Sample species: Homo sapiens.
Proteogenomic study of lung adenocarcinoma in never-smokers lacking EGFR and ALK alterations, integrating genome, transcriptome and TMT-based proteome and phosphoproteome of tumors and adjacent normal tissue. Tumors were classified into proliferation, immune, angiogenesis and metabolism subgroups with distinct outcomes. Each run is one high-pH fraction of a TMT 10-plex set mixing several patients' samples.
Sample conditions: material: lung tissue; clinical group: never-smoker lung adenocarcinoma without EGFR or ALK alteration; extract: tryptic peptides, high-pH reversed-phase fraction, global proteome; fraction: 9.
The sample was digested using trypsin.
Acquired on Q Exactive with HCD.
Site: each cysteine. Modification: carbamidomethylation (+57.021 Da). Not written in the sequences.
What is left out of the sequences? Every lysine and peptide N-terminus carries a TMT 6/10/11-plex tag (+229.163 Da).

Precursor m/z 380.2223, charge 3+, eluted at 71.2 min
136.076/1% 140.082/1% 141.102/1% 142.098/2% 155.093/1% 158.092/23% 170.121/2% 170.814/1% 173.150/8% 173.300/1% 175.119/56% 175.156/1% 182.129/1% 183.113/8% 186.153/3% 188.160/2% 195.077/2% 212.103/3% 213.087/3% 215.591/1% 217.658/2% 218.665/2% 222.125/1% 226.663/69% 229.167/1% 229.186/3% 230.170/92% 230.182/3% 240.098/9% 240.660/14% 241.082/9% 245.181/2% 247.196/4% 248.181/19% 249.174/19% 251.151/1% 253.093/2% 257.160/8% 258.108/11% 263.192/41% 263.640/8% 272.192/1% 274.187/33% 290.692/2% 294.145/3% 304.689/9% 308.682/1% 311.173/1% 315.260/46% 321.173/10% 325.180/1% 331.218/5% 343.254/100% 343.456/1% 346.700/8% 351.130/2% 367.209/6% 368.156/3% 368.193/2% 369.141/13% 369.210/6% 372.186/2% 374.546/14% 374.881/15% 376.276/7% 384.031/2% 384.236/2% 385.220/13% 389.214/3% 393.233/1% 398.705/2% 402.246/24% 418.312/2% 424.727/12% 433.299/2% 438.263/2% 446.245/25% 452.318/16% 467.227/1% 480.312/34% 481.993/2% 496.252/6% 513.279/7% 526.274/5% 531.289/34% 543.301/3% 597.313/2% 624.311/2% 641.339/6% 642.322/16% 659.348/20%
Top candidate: LHQEQVR
Conf.: 99%
Other possibilities: none
Modified residues: only the fixed ones; Calculated mass: 1137.6457 Da; Error: -0.6 ppm; Bond coverage: 6 of 6; Protein match: Guanylate-binding protein 5 (GBP5, Q96PP8); Location: 521-527; Species: Homo sapiens; Neutral mass: 1137.645 Da; Stretches of unproven order: none
Peak annotations: 158.092 y1-NH3, 175.119 y1, 230.170 cleaved tag, 240.098 int(QE-H2O), 240.660 b2^2, 257.160 y2-NH3, 258.108 int(QE), 274.187 y2, 304.689 b3^2, 315.260 a1, 321.173 y5-H2O^2, 343.254 b1, 369.210 b4^2, 374.546 precursor-NH3^3, 374.881 precursor-NH3^3 iso1, 384.236 y3-H2O, 385.220 y3-NH3, 398.705 y6^2, 402.246 y3, 424.727 b5-NH3^2, 452.318 a2, 480.312 b2, 513.279 y4-H2O, 531.289 y4, 641.339 y5-H2O, 642.322 y5-NH3, 659.348 y5
Another precursor seems to contribute: TDPAHDVR, 3+, precursor 380.54. Ions: 389.214 y3, 446.245 b2, 526.274 y4, 543.301 b3, 597.313 y5